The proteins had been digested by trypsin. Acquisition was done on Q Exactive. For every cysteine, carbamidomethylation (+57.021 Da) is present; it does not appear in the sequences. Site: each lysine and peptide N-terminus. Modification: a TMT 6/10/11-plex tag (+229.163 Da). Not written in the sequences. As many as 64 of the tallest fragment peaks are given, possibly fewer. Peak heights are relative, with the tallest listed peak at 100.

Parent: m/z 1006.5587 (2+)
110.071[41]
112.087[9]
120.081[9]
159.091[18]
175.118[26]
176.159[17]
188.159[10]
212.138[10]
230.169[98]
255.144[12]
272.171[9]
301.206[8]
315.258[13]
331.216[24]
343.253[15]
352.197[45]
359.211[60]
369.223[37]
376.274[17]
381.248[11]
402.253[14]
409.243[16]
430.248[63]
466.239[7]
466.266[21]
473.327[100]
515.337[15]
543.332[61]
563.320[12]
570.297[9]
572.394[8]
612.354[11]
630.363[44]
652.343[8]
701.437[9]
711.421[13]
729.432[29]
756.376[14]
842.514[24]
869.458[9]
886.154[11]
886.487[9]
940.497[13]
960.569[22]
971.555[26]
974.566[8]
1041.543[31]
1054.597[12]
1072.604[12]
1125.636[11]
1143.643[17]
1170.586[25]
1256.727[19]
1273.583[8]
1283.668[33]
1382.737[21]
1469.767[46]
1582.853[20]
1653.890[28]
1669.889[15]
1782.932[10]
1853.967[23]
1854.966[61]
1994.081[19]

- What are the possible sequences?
  EALSVLETAIWSNPPR
Assignment confidence: 99%

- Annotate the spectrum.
  R-NH3 immonium 112.087; W immonium 159.091; y1 175.118; whole tag 230.169; y2-NH3 255.144; y2 272.171; a1 331.216; y3-NH3 352.197; b1 359.211; y3 369.223; a2 402.253; b2 430.248; y4-NH3 466.239; a3 515.337; b3 543.332; y5 570.297; b4-H2O 612.354; b4 630.363; a5 701.437; b5-H2O 711.421; b5 729.432; y6 756.376; b6 842.514; y7 869.458; y8 940.497; b7 971.555; y9 1041.543; b8-H2O 1054.597; b8 1072.604; b9-H2O 1125.636; b9 1143.643; y10 1170.586; b10 1256.727; y11 1283.668; y12 1382.737; y13 1469.767; y14 1582.853; y15 1653.890

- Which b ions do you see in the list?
  b1, b2, b3, b4, b5, b6, b7, b8, b9 and b10.

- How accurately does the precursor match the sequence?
  The deviation from the calculated m/z of 1006.5543 is +4.3 ppm.